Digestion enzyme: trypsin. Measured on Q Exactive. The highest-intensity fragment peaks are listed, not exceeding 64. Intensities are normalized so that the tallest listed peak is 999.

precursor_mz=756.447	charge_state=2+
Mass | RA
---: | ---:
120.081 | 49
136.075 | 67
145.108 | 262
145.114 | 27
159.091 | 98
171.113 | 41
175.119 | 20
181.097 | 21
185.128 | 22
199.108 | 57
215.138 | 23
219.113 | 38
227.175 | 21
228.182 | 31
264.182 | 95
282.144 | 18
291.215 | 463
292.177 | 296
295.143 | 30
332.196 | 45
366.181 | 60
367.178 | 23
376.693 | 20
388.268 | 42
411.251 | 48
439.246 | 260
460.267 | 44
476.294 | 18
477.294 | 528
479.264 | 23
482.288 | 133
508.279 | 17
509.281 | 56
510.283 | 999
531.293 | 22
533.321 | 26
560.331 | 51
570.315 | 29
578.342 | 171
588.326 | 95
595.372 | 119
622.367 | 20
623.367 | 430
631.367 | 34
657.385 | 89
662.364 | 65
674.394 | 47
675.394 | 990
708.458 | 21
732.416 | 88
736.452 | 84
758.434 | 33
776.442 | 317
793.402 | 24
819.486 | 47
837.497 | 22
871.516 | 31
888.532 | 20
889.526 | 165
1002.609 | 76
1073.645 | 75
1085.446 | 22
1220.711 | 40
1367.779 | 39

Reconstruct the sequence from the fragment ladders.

Taking the precursor at m/z 756.447 with its charge of 2+, we get a neutral mass of 1510.879 Da.

y series, C-terminal end first, starting from the mass of water plus a proton (19.018):
y1 291.215: +272.197 = K(+144.10)
y2 477.294: +186.079 = W
y3 578.342: +101.048 = T
y4 675.394: +97.052 = P
y5 776.442: +101.048 = T
y6 889.526: +113.084 = L/I
y7 1002.609: +113.083 = L/I
y8 1073.645: +71.036 = A
y9 1220.711: +147.066 = F
Intact peptide (MH+) less the final y ion: 291.18 = F with the terminal +144.10

b series, read from the N-terminus, beginning at a proton (1.007):
b1 292.177: +291.170 = F with the terminal +144.10
b2 439.246: +147.069 = F
b3 510.283: +71.037 = A
b4 623.367: +113.084 = L/I
b5 736.452: +113.085 = L/I
b6 837.497: +101.045 = T

Calculated mass 1510.879 Da; matched peptide [iTRAQ4plex]-FFALLTPTWK[iTRAQ4plex]. The steps do not tell L from I, so the letters chosen there are not shown by the ladders.

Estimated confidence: 99%
Interpreted peaks: 291.215 = y(1), 477.294 = y(2), 578.342 = y(3), 675.394 = y(4), 776.442 = y(5), 889.526 = y(6), 1002.609 = y(7), 1073.645 = y(8), 1220.711 = y(9), 292.177 = b(1), 439.246 = b(2), 510.283 = b(3), 623.367 = b(4), 736.452 = b(5), 837.497 = b(6), 460.267 = y(2)-NH3, 560.331 = y(3)-H2O, 657.385 = y(4)-H2O, 758.434 = y(5)-H2O, 871.516 = y(6)-H2O, 819.486 = b(6)-H2O, 264.182 = a(1), 411.251 = a(2), 482.288 = a(3), 595.372 = a(4), 708.458 = a(5), 171.113 = internal-TP-CO, 181.097 = internal-TP-H2O, 185.128 = internal-AL, 199.108 = internal-TP, 215.138 = internal-LT, 219.113 = internal-FA, 227.175 = internal-LL, 332.196 = internal-FAL, 120.081 = immonium F, 159.091 = immonium W, 145.108 = cleaved tag